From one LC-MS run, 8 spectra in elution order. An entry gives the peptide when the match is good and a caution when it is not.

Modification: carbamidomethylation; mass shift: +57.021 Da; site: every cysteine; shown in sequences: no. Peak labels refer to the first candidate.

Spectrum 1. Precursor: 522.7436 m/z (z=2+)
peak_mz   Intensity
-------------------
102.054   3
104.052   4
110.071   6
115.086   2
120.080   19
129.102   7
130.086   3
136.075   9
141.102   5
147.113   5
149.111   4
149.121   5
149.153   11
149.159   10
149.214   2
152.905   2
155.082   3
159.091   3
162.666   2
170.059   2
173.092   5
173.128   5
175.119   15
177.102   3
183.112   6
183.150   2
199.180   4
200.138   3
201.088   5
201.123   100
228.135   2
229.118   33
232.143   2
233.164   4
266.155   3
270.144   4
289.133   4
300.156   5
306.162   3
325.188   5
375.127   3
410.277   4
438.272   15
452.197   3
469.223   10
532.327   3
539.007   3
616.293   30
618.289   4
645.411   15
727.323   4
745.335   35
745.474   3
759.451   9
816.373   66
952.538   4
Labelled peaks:
102.05 → immonium E
104.05 → immonium M
120.08 → immonium F
136.08 → immonium Y
173.09 → internal AE-CO
175.12 → y1
201.09 → internal AE
201.12 → a2
229.12 → b2
289.13 → y2-NH3
300.16 → b3
306.16 → y2
452.20 → y3-NH3
469.22 → y3
616.29 → y4
727.32 → y5-H2O
745.34 → y5
816.37 → y6
Candidate: DLAEFYMR (confidence 99%)
Chemical formula: C47H69N11O14S
Theoretical neutral mass: 1043.4746 Da
Bond coverage: 6 of 7
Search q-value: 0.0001
Protein match: Trafficking protein particle complex subunit 10 (TRAPPC10, P48553)
Precursor neutral mass: 1043.473 Da
Residues the ladder does not order: D1-L2

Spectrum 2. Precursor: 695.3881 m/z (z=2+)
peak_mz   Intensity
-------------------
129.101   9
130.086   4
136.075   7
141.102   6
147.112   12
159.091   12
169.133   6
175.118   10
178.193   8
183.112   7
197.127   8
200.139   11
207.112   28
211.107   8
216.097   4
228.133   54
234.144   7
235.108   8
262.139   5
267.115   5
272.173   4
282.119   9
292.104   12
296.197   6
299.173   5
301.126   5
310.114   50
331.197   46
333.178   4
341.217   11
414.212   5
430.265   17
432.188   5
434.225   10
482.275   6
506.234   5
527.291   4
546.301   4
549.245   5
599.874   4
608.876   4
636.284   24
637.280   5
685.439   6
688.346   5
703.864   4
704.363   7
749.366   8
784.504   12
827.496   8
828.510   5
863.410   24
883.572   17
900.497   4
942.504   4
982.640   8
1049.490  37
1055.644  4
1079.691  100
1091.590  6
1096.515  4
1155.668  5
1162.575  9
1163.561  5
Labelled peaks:
129.10 → y1-H2O
130.09 → y1-NH3
147.11 → y1
207.11 → a2
234.14 → y2
235.11 → b2
331.20 → y3
430.27 → y4
432.19 → b5-H2O
827.50 → y8
942.50 → b10-H2O
1155.67 → y12
Candidate: SFTGGLGQLVVPSK (confidence 90%)
Chemical formula: C63H104N16O19
Theoretical neutral mass: 1388.7664 Da
Bond coverage: 6 of 13
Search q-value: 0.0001
Protein match: TSC22 domain family protein 4 (TSC22D4, Q9Y3Q8)
Precursor neutral mass: 1388.762 Da
Residues the ladder does not order: S1-F2, T3-L6, G7-V10
Probable co-eluting peptide: LNIWNISDTADK/2 at m/z 695.35, with b2 228.13, y2 262.14, y3 333.18, b3 341.22, y4 434.23, y6 636.28, y7 749.37, y8 863.41, y9 1049.49, y10 1162.58

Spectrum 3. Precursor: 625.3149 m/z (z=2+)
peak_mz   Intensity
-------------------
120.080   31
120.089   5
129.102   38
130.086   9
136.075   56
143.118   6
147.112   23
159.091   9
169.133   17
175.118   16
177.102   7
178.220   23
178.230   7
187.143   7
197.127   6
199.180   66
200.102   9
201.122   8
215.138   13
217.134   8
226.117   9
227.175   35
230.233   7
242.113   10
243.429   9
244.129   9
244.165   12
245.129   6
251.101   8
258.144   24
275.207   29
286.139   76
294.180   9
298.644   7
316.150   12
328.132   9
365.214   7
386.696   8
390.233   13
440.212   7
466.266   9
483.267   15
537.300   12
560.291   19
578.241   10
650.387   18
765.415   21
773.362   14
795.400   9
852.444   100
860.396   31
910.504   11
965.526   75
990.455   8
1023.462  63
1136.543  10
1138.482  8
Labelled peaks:
120.08 → immonium F
129.10 → y1-H2O
130.09 → y1-NH3
136.08 → immonium Y
147.11 → y1
199.18 → a2
227.18 → b2
294.18 → y2
365.21 → y3
390.23 → b3
466.27 → y4
773.36 → y6
860.40 → y7
1023.46 → y8
1136.54 → y9
Candidate: ILYSFCTAFK (confidence 99%)
Chemical formula: C60H88N12O15S
Theoretical neutral mass: 1248.6213 Da
Bond coverage: 8 of 9
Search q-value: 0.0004
Protein match: Rab GTPase-activating protein 1-like (RABGAP1L, Q5R372)
Precursor neutral mass: 1248.615 Da
Residues the ladder does not order: F5-C6
Probable co-eluting peptide: DGIISDIFDKK/2 at m/z 625.83, with y2 275.21, b3 286.14, y4 537.30, y5 650.39, y6 765.42, y7 852.44, y8 965.53

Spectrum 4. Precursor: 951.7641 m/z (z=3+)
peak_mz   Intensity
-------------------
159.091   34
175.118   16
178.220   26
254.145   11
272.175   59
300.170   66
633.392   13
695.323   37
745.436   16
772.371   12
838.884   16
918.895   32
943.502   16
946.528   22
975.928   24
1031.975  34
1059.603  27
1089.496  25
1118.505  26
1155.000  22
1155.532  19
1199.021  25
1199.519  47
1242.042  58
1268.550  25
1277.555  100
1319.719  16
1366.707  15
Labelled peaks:
159.09 → immonium W
175.12 → y1
272.18 → a2
300.17 → b2
695.32 → y12(2+)
838.88 → y15(2+)
918.90 → y16(2+)
1031.98 → y18(2+)
1089.50 → y19(2+)
1118.51 → y10
1155.00 → y20(2+)
1199.02 → b22-H2O(2+)
1199.52 → b22-NH3(2+)
1242.04 → y22(2+)
1268.55 → y23-H2O(2+)
1277.56 → y23(2+)
Candidate: IWASSMDLLCTADRDFSSGETATYR (confidence 90%)
Chemical formula: C121H185N33O43S2
Theoretical neutral mass: 2852.2745 Da
Bond coverage: 10 of 24
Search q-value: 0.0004
Protein match: Tyrosine-protein phosphatase non-receptor type 13 (PTPN13, Q12923)
Precursor neutral mass: 2852.270 Da
Residues the ladder does not order: I1-W2, T11-D13, R14-D15, F16-Y24

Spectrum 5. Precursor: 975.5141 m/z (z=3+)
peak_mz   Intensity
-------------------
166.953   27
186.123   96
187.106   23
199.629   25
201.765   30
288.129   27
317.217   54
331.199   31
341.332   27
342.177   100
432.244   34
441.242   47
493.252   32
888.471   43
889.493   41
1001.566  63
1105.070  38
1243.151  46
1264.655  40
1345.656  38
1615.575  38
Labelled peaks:
186.12 → a2
317.22 → y3
342.18 → b3
432.24 → y4
441.24 → b4
888.47 → y8
1001.57 → y9
Candidate: NVQVLYSEQSPLSHDLILNLTQDGIK (confidence 60%) or none of these (confidence 40%)
Precursor neutral mass: 2923.520 Da

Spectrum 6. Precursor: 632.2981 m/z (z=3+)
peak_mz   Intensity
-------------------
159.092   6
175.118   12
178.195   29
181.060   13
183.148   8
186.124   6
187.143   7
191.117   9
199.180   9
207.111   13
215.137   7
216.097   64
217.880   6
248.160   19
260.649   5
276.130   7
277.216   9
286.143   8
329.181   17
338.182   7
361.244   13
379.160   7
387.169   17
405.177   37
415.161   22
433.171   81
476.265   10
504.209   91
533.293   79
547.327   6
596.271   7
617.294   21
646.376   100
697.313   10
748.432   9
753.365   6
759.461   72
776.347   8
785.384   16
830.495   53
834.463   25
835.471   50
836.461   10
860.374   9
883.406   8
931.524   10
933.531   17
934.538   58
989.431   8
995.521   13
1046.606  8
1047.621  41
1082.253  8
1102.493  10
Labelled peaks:
175.12 → y1
338.18 → y2
596.27 → y4
697.31 → y5
776.35 → b6-NH3
860.37 → y6
989.43 → y7
1102.49 → y8
Candidate: EFFQQIIEYTEEYR (confidence 85%) or none of these (confidence 15%)
Chemical formula: C88H123N19O28
Theoretical neutral mass: 1893.8785 Da
Bond coverage: 7 of 13
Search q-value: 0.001
Protein match: Cytochrome P450 4V2 (CYP4V2, Q6ZWL3)
Precursor neutral mass: 1893.872 Da
Residues the ladder does not order: E1-I6

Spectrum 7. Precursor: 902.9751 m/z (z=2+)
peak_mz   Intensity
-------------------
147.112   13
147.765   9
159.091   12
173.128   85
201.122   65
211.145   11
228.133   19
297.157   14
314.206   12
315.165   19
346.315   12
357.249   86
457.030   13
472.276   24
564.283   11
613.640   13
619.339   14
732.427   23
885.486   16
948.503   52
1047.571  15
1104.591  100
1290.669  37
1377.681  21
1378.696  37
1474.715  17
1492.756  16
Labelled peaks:
147.11 → y1
159.09 → immonium W
173.13 → a2
201.12 → b2
211.15 → internal PL
228.13 → internal LN
297.16 → internal LNS-H2O
314.21 → b3
315.17 → internal LNS
357.25 → y3
472.28 → y4
619.34 → y5
732.43 → y6
948.50 → y8
1047.57 → y9
1104.59 → y10
1290.67 → y11
1474.72 → y13-NH3
Candidate: SILNSWGVTDLFDPLK (confidence 99%)
Chemical formula: C84H129N19O25
Theoretical neutral mass: 1803.9407 Da
Bond coverage: 11 of 15
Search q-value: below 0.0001
Protein match: Serpin E3 (SERPINE3, A8MV23)
Precursor neutral mass: 1803.936 Da
Residues the ladder does not order: S1-I2, N4-S5, T9-D10, P14-L15

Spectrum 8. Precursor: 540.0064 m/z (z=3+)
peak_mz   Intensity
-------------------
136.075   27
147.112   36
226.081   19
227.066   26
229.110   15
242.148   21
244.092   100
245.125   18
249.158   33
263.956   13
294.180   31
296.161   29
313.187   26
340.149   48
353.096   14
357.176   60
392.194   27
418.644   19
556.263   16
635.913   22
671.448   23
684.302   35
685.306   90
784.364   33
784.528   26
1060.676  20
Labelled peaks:
136.08 → immonium Y
147.11 → y1
249.16 → a2
635.91 → y11(2+)
671.45 → y6
784.53 → y7
1060.68 → y9
Candidate: IYAPLYLIAAILRK (confidence 90%)
Chemical formula: C80H132N18O17
Theoretical neutral mass: 1617.0018 Da
Bond coverage: 5 of 13
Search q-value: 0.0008
Protein match: Transmembrane protein 135 (TMEM135, Q86UB9)
Precursor neutral mass: 1616.997 Da
Residues the ladder does not order: I1-A3, P4-L5, Y6-L7, A9-R13

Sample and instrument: Sample organism: Homo sapiens. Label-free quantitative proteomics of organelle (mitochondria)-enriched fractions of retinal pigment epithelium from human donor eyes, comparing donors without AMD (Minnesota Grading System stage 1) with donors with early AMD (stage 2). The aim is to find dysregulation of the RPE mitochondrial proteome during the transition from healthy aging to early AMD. Conditions of this sample: material: retinal pigment epithelium, organelle-enriched fraction; clinical group: no AMD (Minnesota Grading System stage 1). Digestion: trypsin. MS used: Orbitrap Fusion Lumos.